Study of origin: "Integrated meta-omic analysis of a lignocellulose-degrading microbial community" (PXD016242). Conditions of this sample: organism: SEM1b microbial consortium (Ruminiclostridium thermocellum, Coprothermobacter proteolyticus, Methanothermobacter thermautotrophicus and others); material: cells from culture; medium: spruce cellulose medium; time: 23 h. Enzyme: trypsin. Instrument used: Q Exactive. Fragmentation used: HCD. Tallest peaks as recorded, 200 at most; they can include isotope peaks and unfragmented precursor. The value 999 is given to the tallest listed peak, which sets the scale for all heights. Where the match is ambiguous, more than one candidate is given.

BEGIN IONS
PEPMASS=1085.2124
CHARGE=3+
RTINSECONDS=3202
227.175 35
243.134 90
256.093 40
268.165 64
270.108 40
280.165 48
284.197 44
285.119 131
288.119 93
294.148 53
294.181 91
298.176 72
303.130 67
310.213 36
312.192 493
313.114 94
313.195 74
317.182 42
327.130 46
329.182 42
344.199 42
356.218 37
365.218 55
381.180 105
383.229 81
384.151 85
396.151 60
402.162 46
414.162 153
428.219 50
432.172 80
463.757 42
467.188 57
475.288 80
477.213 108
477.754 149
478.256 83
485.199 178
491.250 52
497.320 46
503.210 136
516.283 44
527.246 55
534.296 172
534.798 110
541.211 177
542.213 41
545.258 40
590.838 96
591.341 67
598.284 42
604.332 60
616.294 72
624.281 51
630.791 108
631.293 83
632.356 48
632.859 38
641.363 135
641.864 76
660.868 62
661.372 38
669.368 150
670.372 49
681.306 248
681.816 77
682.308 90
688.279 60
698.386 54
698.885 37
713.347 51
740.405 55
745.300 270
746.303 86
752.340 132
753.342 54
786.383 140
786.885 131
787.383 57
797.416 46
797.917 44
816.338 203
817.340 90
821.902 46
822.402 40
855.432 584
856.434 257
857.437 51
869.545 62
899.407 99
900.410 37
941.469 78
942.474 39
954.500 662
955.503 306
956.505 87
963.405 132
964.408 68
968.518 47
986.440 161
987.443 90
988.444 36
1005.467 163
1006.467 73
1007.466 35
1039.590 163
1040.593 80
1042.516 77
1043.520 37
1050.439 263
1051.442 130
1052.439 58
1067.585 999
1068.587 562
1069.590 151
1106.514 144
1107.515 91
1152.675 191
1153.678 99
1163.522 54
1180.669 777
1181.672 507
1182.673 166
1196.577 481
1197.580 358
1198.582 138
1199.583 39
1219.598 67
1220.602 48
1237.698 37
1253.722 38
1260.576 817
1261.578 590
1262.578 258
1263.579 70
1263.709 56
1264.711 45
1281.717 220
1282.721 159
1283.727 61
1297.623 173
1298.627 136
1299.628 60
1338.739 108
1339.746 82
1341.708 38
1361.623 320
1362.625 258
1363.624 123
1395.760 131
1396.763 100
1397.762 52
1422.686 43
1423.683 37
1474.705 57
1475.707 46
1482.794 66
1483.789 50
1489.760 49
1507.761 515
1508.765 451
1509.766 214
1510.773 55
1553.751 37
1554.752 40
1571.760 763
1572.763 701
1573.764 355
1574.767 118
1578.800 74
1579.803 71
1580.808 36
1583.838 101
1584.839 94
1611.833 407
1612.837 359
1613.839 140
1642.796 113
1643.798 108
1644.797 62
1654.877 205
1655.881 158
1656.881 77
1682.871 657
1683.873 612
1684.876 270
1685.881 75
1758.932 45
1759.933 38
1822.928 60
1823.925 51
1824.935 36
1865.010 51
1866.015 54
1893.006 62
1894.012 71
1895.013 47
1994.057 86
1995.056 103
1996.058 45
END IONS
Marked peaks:
  1067.585 b10
  1260.576 y11
  1180.669 b11
  1571.760 y14
  1572.763 y14 M+1
  954.500 b9
  1682.871 b17
  1683.873 b17 M+1
  1261.578 y11 M+1
  855.432 b8
  1068.587 b10 M+1
  1507.761 y14-CH4SO
  1181.672 b11 M+1
  312.192 internal PIT
  1196.577 y11-CH4SO
  1508.765 y14-CH4SO M+1
  1611.833 b16
  1612.837 b16 M+1
  1197.580 y11-CH4SO M+1
  1573.764 y14 M+2
  1361.623 y12
  955.503 b9 M+1
  1684.876 b17 M+2
  745.300 y6
  1050.439 y9
  1262.578 y11 M+2
  1362.625 y12 M+1
  856.434 b8 M+1
  681.306 y6-CH4SO
  1281.717 b12
  1509.766 y14-CH4SO M+2
  1654.877 a17
  816.338 y7
  1152.675 a11
  541.211 y4
  1297.623 y12-CH4SO
  534.296 b10++
  1182.673 b11 M+2
  1039.590 a10
  986.440 y9-CH4SO
  1282.721 b12 M+1
  1655.881 a17 M+1
  1069.590 b10 M+2
  669.368 b6
  477.754 b9++
  786.383 y14++
  1613.839 b16 M+2
  1198.582 y11-CH4SO M+2
  1298.627 y12-CH4SO M+1
  641.363 b12++
  752.340 y7-CH4SO
  963.405 y8
  786.885 y14++ M+1
  1395.760 b14
  1051.442 y9 M+1
  1363.624 y12 M+2
  1574.767 y14 M+3
  1642.796 y15
  534.798 b10++ M+1
  477.213 y4-CH4SO
  1643.798 y15 M+1
  1338.739 b13
  630.791 y11++
  381.180 y3
  1995.056 b20 M+1
  1583.838 a16
  1396.763 b14 M+1
  1153.678 a11 M+1
  899.407 y8-CH4SO
  590.838 b11++
  1584.839 a16 M+1
  288.119 internal SEA
  294.181 internal PIT-H2O
  987.443 y9-CH4SO M+1
  682.308 y6-CH4SO M+1
  817.340 y7 M+1
  956.505 b9 M+2
  1994.057 b20
  746.303 y6 M+1
  478.256 b9++ M+1
  631.293 y11++ M+1
  1339.746 b13 M+1
  383.229 internal APIT
  1040.593 a10 M+1
  1656.881 a17 M+2
  641.864 b12++ M+1
  1685.881 b17 M+3
  1578.800 y15-CH4SO
  313.195 internal PIT M+1
  298.176 internal PLS
  1579.803 y15-CH4SO M+1
  1894.012 b19 M+1
  1263.579 y11 M+3
  964.408 y8 M+1
  303.130 internal TGGS
  591.341 b11++ M+1
  1482.794 b15
  660.868 b13-H2O++
  1893.006 b19
  1644.797 y15 M+2
  1283.727 b12 M+2
  688.279 y5
  1299.628 y12-CH4SO M+2
  1052.439 y9 M+2
  787.383 y14++ M+2
  1474.705 y13
  1263.709 b12-H2O
  740.405 b7
  1510.773 y14-CH4SO M+3
  1163.522 y10
  753.342 y7-CH4SO M+1
  698.386 b14++
  1866.015 a19 M+1
  294.148 y2
  1397.762 b14 M+2
  624.281 y5-CH4SO
  857.437 b8 M+2
  1865.010 a19
  428.219 b8++
  1483.789 b15 M+1
  670.372 b6 M+1
  632.356 b12-H2O++
  280.165 internal PLS-H2O
  1895.013 b19 M+2
  797.416 b16-H2O++
  821.902 y15++
  497.320 b4
  1475.707 y13 M+1
  1264.711 b12-H2O M+1
  1996.058 b20 M+2
  797.917 b16-H2O++ M+1
  516.283 internal PLSFA
  329.182 internal ITGG
  317.182 y3-CH4SO
  542.213 y4 M+1
  1554.752 y14-H2O M+1
  822.402 y15++ M+1
  270.108 internal SEA-H2O
  1199.583 y11-CH4SO M+3
  1253.722 a12
  632.859 b12-H2O++ M+1
  661.372 b13-H2O++ M+1
  698.885 b14++ M+1
  1553.751 y14-H2O
  900.410 y8-CH4SO M+1
  1580.808 y15-CH4SO M+2
  988.444 y9-CH4SO M+2
  227.175 internal II
Match: VIQRGDADVIITGGSEAPITPLSFAGFC[Carbamidomethyl]SM[Oxidation]K - 0.99
Formula: C142H229N37O46S2
Cleavages seen: 25 of 30
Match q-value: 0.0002
From protein: 3-oxoacyl-[acyl-carrier-protein] synthase 2 (Cthe_0932, A3DDY7)
Position in protein: 176-206
Protein's organism: Acetivibrio thermocellus
Precursor neutral mass: 3252.615 Da
Order not fixed by the main ion series: V1-R4, G5-D6, M30-K31